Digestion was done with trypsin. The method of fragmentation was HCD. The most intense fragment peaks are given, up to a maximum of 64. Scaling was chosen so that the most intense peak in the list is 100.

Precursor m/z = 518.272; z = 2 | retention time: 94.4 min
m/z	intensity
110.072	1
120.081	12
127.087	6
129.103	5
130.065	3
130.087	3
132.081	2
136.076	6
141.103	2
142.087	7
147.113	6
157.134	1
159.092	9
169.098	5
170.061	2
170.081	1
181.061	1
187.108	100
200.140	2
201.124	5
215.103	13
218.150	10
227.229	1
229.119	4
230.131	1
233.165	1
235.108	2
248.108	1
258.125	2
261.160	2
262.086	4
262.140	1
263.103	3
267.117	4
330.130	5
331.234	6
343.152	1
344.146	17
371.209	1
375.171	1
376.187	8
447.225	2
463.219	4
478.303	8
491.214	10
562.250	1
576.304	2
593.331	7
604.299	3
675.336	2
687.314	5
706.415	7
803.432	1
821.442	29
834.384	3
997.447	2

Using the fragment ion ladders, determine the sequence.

With m/z 518.272 and charge 2+, the precursor has a neutral mass of 1034.529 Da.

y series, C-terminal end first, starting from the mass of water plus a proton (19.018):
y1 147.113: +128.095 = K
y2 218.150: +71.037 = A
y3 331.234: +113.084 = L/I
y4 478.303: +147.069 = F
y5 593.331: +115.028 = D
y6 706.415: +113.084 = L/I
y7 821.442: +115.027 = D
Beyond the last y ion, up to the whole peptide (MH+): 214.09 = a gap that may be D + V (this step gives no order)

b ladder from the N-terminus, baseline proton = 1.007:
b2 215.103: +214.096 = a gap that may be D + V (this step gives no order)
b3 330.130: +115.027 = D

Combined: [214.096]DLDFLAK. These steps give only the mass of each gap. Leu and Ile weigh the same, so both are written L.

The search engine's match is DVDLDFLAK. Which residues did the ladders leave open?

214.096 = DV (calculated 214.095)
The peptide's calculated mass is 1034.528 Da.

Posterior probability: 99%
Peak annotations: 120.081 (Imm-F), 129.103 (y1-H2O), 130.087 (y1-NH3), 147.113 (y1), 187.108 (a2), 200.140 (y2-H2O), 201.124 (y2-NH3), 215.103 (b2), 218.150 (y2), 229.119 (internal DL), 233.165 (internal FL-CO), 235.108 (internal DF-CO), 261.160 (internal FL), 263.103 (internal DF), 330.130 (b3), 331.234 (y3), 344.146 (internal DLD), 376.187 (internal LDF), 447.225 (internal DFLA), 478.303 (y4), 491.214 (internal DLDF), 576.304 (y5-NH3), 593.331 (y5), 706.415 (y6), 803.432 (y7-H2O), 821.442 (y7)